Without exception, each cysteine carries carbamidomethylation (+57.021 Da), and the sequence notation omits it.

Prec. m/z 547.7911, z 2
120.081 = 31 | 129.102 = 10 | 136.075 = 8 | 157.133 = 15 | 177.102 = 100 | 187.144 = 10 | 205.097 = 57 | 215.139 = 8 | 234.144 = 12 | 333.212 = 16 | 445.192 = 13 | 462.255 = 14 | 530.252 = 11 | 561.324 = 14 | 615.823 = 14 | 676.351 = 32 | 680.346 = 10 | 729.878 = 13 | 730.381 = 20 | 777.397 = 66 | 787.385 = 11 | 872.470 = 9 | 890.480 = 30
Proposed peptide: GFLTDVEVSK
Probability: 0.99
Modified residues: none
Chemical formula: C49H79N11O17
Error: +1.9 ppm
Intensity explained: 81%
Order taken from the database: G1-F2, S9-K10
Marked peaks: a2 = 177.102 | y7 = 777.397 | b2 = 205.097 | y6 = 676.351 | imm. F = 120.081 | y8 = 890.480 | y3 = 333.212 | y5 = 561.324 | y4 = 462.255 | int. TDVE = 445.192 | y2 = 234.144 | y1-H2O = 129.102 | int. LT-CO = 187.144 | y8-H2O = 872.470 | int. LT = 215.139

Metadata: Sample details: material: biological traces on historical clothing; extract: SDS-PAGE single band, trypsin digest. Proteolytic enzyme: trypsin. MS used: Orbitrap Astral.